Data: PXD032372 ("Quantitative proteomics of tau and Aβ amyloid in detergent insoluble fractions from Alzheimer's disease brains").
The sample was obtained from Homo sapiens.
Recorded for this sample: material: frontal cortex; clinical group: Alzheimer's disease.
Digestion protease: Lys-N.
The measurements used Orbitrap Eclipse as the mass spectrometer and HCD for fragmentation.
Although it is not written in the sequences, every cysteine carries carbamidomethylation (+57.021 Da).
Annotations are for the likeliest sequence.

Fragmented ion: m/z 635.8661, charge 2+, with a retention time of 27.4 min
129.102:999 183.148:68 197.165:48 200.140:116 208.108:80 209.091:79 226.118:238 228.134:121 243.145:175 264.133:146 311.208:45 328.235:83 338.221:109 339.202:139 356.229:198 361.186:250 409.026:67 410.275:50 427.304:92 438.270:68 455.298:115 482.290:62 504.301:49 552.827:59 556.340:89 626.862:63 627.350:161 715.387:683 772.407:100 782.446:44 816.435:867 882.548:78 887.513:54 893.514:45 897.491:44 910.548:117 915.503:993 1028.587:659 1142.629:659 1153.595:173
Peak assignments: 816.435 = y7; 915.503 = y8; 1028.587 = y9; 1142.629 = y10; 243.145 = b2; 356.229 = b3; 455.298 = b4; 226.118 = b2-NH3; 338.221 = b3-H2O; 339.202 = b3-NH3; 438.270 = b4-NH3; 328.235 = a3; 427.304 = a4; 626.862 = precursor-H2O++; 627.350 = precursor-NH3++; 200.140 = NL-CO internal; 228.134 = NL internal
Best hit: KNLVELAELEL 95%
Molecular formula: C57H99N13O19 | Theoretical neutral mass: 1269.7180 Da | Share of listed intensity explained: 59% | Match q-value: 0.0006 | Source protein: Sorting nexin-6 (SNX6, Q9UNH7) | Order taken from the database: E5-L11